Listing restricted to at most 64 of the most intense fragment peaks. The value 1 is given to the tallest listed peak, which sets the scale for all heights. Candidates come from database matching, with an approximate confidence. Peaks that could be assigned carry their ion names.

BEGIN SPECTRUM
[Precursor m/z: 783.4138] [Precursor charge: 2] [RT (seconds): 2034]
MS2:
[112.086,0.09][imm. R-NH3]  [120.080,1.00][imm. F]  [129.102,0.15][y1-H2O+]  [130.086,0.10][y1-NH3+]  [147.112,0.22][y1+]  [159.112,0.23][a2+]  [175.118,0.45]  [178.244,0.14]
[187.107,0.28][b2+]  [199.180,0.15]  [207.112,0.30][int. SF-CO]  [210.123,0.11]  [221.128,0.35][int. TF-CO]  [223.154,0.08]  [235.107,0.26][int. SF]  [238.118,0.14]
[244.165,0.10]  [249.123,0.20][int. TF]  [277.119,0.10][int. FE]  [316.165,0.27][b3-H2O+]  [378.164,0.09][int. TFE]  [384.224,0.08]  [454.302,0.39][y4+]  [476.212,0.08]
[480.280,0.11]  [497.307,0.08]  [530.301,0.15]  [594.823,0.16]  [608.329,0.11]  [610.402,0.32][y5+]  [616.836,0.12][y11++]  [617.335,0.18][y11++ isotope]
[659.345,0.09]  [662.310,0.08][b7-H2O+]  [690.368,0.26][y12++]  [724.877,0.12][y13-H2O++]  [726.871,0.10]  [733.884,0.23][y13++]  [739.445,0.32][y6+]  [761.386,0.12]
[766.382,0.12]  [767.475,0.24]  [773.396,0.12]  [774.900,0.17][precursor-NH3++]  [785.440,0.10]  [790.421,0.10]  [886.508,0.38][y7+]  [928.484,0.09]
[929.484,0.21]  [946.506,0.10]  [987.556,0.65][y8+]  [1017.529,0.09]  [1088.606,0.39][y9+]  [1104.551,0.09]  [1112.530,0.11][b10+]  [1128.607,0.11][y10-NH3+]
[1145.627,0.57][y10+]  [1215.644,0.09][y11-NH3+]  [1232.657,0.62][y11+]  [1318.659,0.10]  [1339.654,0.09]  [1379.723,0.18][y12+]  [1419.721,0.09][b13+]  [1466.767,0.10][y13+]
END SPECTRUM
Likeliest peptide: VSFSGTTFERPPLK
ID confidence: 0.90
Also possible: none in contention
Mods: none
Share of listed intensity explained: 71%
Residues whose order the peaks leave open: P11-L13

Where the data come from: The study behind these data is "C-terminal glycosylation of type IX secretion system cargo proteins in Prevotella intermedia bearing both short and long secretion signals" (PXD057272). Organism: Prevotella intermedia ATCC 25611 = DSM 20706. Sample details: strain: ATCC 25611; medium: brain-heart infusion and tryptic soy broth with hemin, vitamin K and cysteine; time: 24 h growth. Protein cleavage by trypsin. Note that the instrument was Orbitrap Fusion Lumos.